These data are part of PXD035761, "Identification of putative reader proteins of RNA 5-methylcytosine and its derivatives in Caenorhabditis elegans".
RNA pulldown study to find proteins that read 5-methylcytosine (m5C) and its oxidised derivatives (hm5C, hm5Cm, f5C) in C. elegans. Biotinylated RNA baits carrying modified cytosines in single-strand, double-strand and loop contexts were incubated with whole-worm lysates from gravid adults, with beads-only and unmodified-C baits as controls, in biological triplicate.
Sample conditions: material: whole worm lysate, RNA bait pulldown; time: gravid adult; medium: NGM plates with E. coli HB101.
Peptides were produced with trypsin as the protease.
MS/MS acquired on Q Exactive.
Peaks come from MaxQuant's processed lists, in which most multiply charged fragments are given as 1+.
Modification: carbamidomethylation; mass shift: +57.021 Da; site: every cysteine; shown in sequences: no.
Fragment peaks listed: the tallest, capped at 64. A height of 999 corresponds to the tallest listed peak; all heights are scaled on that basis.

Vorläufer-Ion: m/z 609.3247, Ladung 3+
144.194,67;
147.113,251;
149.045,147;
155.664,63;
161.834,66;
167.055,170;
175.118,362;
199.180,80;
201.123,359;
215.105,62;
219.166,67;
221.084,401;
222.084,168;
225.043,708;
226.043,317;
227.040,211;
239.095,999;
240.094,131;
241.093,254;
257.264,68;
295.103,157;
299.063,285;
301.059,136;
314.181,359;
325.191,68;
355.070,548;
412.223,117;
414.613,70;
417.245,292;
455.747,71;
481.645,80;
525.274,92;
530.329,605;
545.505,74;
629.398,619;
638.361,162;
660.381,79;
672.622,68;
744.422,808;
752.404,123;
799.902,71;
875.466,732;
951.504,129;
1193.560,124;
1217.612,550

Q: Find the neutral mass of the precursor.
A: From (m/z − 1.00728) × 3 we get 1824.952 Da.

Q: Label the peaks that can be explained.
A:
- 175.12: y1 +R
- 417.25: y3 +LE
- 530.33: y4 +L
- 629.40: y5 +V
- 744.42: y6 +D
- 875.47: y7 +M
- 314.18: b3 +KGQ
- 525.27: b5 +PN
- 638.36: b6 +L
- 752.40: b7 +N
- 412.22: b8^2+ +A
- 951.50: b9 +Q

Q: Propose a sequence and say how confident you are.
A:
#1 KGQPNLNAQMDVLLER: near certain, 99%

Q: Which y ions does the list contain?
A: y1, y3, y4, y5, y6 and y7.

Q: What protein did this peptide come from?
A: rRNA-processing protein FYV7 (CELE_F10E9.11, Q95QL6), residues 83 to 98.

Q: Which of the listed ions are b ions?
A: b3, b5, b6, b7, b8 and b9.